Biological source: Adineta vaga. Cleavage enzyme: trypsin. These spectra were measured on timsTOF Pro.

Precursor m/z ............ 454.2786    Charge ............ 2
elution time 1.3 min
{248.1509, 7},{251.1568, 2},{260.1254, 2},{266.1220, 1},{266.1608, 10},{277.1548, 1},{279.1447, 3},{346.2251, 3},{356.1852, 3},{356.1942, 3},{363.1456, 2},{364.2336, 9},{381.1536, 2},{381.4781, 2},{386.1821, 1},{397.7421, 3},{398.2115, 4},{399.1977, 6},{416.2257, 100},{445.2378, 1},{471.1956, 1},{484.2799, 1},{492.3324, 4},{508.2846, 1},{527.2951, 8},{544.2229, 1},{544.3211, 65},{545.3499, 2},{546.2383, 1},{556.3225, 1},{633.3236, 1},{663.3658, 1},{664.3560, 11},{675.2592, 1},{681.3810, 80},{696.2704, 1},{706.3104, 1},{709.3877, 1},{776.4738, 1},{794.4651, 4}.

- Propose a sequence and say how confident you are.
  1) LIHKPSGR: 99%

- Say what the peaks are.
  266.1608 = internal-HK, 346.2251 = b3-H2O, 364.2336 = b3, 398.2115 = y4-H2O, 399.1977 = y4-NH3, 416.2257 = y4, 492.3324 = b4, 527.2951 = y5-NH3, 544.3211 = y5, 663.3658 = y6-H2O, 664.3560 = y6-NH3, 681.3810 = y6, 794.4651 = y7

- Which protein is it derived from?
  Adenylate kinase active site lid domain-containing protein (OKA104_LOCUS8034, A0A814PTE2, Adineta steineri), residues 164 to 171; the same sequence is also encoded elsewhere (other genes: 6).

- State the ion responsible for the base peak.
  The identity of the m/z 416.2257 peak is y4: the last 4 residues (PSGR), charge 1+.